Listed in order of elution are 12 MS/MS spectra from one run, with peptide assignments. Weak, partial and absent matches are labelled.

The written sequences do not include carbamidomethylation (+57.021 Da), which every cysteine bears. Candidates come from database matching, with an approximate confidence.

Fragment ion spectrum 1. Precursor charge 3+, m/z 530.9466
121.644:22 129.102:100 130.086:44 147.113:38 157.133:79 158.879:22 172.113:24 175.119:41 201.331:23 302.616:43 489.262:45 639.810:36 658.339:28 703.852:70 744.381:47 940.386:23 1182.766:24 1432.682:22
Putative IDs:
1. ALKDADRRPYEEK (0.90)
Elemental formula: C68H111N21O23; Backbone bonds with an ion: 5 of 12; From protein: Non-histone chromosomal protein 6 (ASPBRDRAFT_38469, A0A1L9UWR8); Protein positions: 65-77
Peak identities:
mz,ion
129.102,y1-H2O+
130.086,y1-NH3+
147.113,y1+
157.133,a2+
489.262,y7++
639.810,y10++
658.339,b11++
703.852,y11++

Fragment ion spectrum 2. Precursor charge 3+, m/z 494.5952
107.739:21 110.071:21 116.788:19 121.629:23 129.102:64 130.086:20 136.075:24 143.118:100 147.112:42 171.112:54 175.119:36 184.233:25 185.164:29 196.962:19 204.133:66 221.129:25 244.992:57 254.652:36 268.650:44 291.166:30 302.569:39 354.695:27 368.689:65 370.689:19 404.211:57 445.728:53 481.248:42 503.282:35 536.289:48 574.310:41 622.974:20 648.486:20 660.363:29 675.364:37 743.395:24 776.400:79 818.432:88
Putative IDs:
1. ERLHAEATAVAEGK (0.99)
Elemental formula: C62H104N20O22; Backbone bonds with an ion: 8 of 13; From protein: 60S ribosomal protein L7A (ASPBRDRAFT_73682, A0A1L9UNP3); Protein positions: 290-303
Peak identities:
mz,ion
110.071,imm(H)
129.102,y1-H2O+
130.086,y1-NH3+
147.112,y1+
204.133,y2+
268.650,b4++
368.689,b6++
404.211,y4+
445.728,b8-H2O++
481.248,b9-H2O++
503.282,y5+
536.289,b4+
574.310,y6+
675.364,y7+

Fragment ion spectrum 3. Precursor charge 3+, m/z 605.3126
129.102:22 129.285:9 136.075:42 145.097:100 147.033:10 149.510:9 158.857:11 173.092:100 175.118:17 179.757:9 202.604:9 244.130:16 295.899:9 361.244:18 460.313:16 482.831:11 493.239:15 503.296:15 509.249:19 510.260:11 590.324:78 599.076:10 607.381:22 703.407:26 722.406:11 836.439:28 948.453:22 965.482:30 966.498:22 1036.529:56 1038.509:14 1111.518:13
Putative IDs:
1. GVQHSPLGGDYISSQIR (0.90)
Elemental formula: C78H124N24O26; Backbone bonds with an ion: 7 of 16; From protein: Actin-related protein 4 (ASPBRDRAFT_116277, A0A1L9UUU3); Protein positions: 213-229
Peak identities:
mz,ion
129.102,a2+
136.075,imm(Y)
175.118,y1+
202.604,b4-H2O++
503.296,y4+
509.249,b5+
590.324,y5+
703.407,y6+
948.453,b10+
1038.509,y9+
1111.518,b11+
Apparently also in the isolation window: TAAENDFVTLK (2+, m/z 604.81): b2+ 173.092, b3+ 244.130, y3+ 361.244, y4+ 460.313, y5+ 607.381, y6+ 722.406, y9+ 1036.529

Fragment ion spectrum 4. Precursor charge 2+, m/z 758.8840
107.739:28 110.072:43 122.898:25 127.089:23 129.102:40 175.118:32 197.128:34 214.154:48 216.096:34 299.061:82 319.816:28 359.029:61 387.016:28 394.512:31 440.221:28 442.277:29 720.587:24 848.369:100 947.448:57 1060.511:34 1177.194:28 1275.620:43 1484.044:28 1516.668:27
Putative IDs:
1. QISQLVGASEDDVR (0.90)
Elemental formula: C62H105N19O25; Backbone bonds with an ion: 5 of 13; From protein: Carbamoyl phosphate synthase arginine-specific large chain, mitochondrial (ASPBRDRAFT_126460, A0A1L9UJQ2); Protein positions: 583-596
Peak identities:
mz,ion
175.118,y1+
214.154,a2+
216.096,internal-GAS
440.221,b4-NH3+
848.369,y8+
947.448,y9+
1060.511,y10+
1275.620,y12+

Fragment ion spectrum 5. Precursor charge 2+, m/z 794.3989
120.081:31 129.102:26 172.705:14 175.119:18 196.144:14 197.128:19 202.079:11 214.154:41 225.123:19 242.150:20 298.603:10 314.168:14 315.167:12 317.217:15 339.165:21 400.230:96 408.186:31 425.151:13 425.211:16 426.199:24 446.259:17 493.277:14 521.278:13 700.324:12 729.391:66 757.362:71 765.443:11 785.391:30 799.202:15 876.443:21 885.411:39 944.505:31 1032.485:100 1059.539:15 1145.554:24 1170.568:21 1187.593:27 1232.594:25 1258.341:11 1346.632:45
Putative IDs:
1. QLNSLFQGANDGPAR (0.99)
Elemental formula: C67H106N22O23; Backbone bonds with an ion: 9 of 14; From protein: Catalase core domain-containing protein (ASPBRDRAFT_208500, A0A1L9UDN4); Protein positions: 24-38
Peak identities:
mz,ion
120.081,imm(F)
175.119,y1+
214.154,a2+
225.123,b2-NH3+
242.150,b2+
315.167,internal-LNS
339.165,b3-NH3+
400.230,y4+
425.211,b4-H2O+
426.199,b4-NH3+
700.324,y7+
757.362,y8+
785.391,prec-H2O++
885.411,y9+
1032.485,y10+
1145.554,y11+
1170.568,b11-H2O+
1232.594,y12+
1346.632,y13+
Apparently also in the isolation window: DSAQQDGQEALEGLK (2+, m/z 794.87): y3+ 317.217, y4+ 446.259, y9+ 944.505, y11+ 1187.593

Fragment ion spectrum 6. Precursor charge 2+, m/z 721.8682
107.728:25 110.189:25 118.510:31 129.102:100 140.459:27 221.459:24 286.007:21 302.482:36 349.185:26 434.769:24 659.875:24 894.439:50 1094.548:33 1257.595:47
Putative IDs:
1. GKYSLDDFTLQR (0.90)
Elemental formula: C64H99N17O21; Backbone bonds with an ion: 3 of 11; From protein: cAMP-dependent protein kinase (ASPBRDRAFT_405588, A0A1L9UXK0); Protein positions: 160-171
Peak identities:
mz,ion
349.185,b3+
894.439,y7+
1094.548,y9+
1257.595,y10+

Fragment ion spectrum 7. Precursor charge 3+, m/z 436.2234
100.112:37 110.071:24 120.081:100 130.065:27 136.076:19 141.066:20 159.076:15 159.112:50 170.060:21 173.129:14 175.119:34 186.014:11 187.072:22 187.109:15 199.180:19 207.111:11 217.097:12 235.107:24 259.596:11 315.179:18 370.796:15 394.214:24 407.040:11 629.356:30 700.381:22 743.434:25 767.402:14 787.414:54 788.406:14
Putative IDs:
1. ADFSVSAGLHFR (0.90)
Elemental formula: C59H87N17O17; Backbone bonds with an ion: 5 of 11; From protein: Uncharacterized protein (ASPBRDRAFT_256920, A0A1L9V2R8); Protein positions: 272-283
Peak identities:
mz,ion
110.071,imm(H)
120.081,imm(F)
159.076,a2+
159.112,internal-SV-CO
175.119,y1+
187.072,b2+
187.109,internal-SV
207.111,internal-FS-CO
217.097,internal-FS-H2O
235.107,internal-FS
315.179,y5++
394.214,y7++
629.356,y5+
700.381,y6+
787.414,y7+

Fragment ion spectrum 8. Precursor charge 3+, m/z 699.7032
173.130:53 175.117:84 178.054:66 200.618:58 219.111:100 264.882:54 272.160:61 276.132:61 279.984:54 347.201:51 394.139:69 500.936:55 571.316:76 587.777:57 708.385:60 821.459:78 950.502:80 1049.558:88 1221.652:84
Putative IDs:
1. FAGVETTGLTAVELHTTPPR (0.90)
Elemental formula: C93H149N25O30; Backbone bonds with an ion: 8 of 19; From protein: DCG1-like protein (ASPBRDRAFT_508133, A0A1L9UPA2); Protein positions: 200-219
Peak identities:
mz,ion
175.117,y1+
219.111,b2+
272.160,internal-TGL
276.132,b3+
571.316,y5+
821.459,y7+
950.502,y8+
1049.558,y9+
1221.652,y11+

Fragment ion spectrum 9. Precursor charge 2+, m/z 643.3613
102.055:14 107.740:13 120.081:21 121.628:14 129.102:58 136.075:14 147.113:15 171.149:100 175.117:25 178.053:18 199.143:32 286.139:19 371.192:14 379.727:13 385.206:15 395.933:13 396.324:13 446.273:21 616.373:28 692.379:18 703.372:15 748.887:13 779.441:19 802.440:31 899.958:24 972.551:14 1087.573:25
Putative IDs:
1. VVDGIVGAEWIK (0.99)
Elemental formula: C60H96N14O17; Backbone bonds with an ion: 7 of 11; From protein: Acetyltransferase component of pyruvate dehydrogenase complex (ASPBRDRAFT_42030, A0A1L9UKU3); Protein positions: 458-469
Peak identities:
mz,ion
102.055,imm(E)
129.102,y1-H2O+
147.113,y1+
171.149,a2+
199.143,b2+
286.139,internal-DGI
371.192,b4+
385.206,internal-VDGI
446.273,y3+
703.372,y6+
802.440,y7+
972.551,y9+
1087.573,y10+

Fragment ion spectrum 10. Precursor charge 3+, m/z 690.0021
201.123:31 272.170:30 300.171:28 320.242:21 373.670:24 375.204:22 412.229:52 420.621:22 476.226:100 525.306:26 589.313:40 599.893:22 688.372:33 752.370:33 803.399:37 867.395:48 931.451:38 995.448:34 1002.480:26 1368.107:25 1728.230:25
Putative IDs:
1. LWNDVFNLAQDYIGM[Oxidation]PR (0.90)
Elemental formula: C94H138N24O27S; Backbone bonds with an ion: 7 of 16; From protein: Malate synthase (ASPBRDRAFT_46355, A0A1L9UBU2); Protein positions: 226-242
Peak identities:
mz,ion
272.170,y2+
300.171,b2+
412.229,y4-CH4SO+
476.226,y4+
589.313,y5+
688.372,y6-CH4SO+
752.370,y6+
803.399,y7-CH4SO+
867.395,y7+
931.451,y8-CH4SO+
995.448,y8+

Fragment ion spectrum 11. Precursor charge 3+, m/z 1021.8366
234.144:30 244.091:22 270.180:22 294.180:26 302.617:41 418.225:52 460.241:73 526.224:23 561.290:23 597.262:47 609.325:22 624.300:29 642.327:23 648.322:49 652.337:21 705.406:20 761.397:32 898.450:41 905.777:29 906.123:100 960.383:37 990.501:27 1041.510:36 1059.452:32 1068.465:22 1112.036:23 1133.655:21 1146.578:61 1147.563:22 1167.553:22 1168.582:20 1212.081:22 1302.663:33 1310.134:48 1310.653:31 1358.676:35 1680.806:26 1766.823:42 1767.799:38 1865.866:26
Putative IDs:
1. FSGGPPVSIDQIVSDFDGVTFHLSTPESK (0.90)
Elemental formula: C138H207N33O46; Backbone bonds with an ion: 11 of 28; From protein: Arp2/3 complex 34 kDa subunit (ASPBRDRAFT_40167, A0A1L9UTK4); Protein positions: 19-47
Peak identities:
mz,ion
234.144,y2+
294.180,internal-PPV
460.241,y4+
561.290,y5+
609.325,internal-PPVSID
642.327,b7+
648.322,y6+
761.397,y7+
898.450,y8+
1146.578,y10+
1302.663,y12+
1766.823,y16+
1865.866,y17+

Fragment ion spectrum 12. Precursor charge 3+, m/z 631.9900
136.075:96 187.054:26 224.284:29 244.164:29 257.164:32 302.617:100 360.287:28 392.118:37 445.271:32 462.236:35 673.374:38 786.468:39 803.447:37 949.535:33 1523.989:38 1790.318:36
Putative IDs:
1. ESDNSLWIYLVEGIQK (0.60)
Peak identities:
mz,ion
136.075,imm(Y)
445.271,y4+
786.468,y7+
949.535,y8+

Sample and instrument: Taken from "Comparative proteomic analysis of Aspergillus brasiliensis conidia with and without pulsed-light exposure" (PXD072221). Derived from Aspergillus brasiliensis CBS 101740. The sample: strain: CBS 101740; material: conidia; treatment: pulsed light; dose: 1.24 J/cm2. Enzyme: trypsin. The experiment used Q Exactive HF as its mass spectrometer.